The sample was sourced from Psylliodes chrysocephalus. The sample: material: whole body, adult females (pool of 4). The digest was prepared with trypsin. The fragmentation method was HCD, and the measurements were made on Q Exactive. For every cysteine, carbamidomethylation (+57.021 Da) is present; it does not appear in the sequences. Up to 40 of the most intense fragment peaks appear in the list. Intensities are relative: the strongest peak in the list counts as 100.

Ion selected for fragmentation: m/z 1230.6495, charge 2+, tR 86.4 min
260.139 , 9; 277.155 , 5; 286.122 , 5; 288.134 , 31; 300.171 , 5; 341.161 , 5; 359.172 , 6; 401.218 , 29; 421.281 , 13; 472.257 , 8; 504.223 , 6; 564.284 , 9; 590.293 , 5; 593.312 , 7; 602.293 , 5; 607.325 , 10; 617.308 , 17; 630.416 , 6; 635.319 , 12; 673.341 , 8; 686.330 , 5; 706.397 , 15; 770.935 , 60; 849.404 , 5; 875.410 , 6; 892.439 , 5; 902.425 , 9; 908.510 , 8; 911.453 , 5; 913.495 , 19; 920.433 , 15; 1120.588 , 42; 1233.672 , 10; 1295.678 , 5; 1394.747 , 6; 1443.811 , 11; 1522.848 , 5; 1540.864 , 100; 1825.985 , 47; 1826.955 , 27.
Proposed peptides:
- TWLYAPGMPPIIPDYDISLAVK 90%
Share of listed intensity explained: 81%
Bonds covered: 10 of 21
Protein match: Peptidase M1 leukotriene A4 hydrolase/aminopeptidase C-terminal domain-containing protein (PSYICH_LOCUS8474, A0A9P0GG77)
Observed mass: 2459.284 Da
Fragment annotation: 630.416 (y6), 908.510 (y8), 1120.588 (y10), 1233.672 (y11), 1443.811 (y13), 1540.864 (y14), 770.935 (y14^2), 1825.985 (y17), 913.495 (y17^2), 288.134 (b2), 401.218 (b3), 564.284 (b4), 635.319 (b5), 920.433 (b8), 1522.848 (y14-18), 617.308 (b5-18), 902.425 (b8-18), 260.139 (a2), 607.325 (a5), 892.439 (a8), 277.155 (internal LY), 286.122 (internal PGM), 300.171 (internal WL), 421.281 (internal PPII), 593.312 (internal PGMPPI)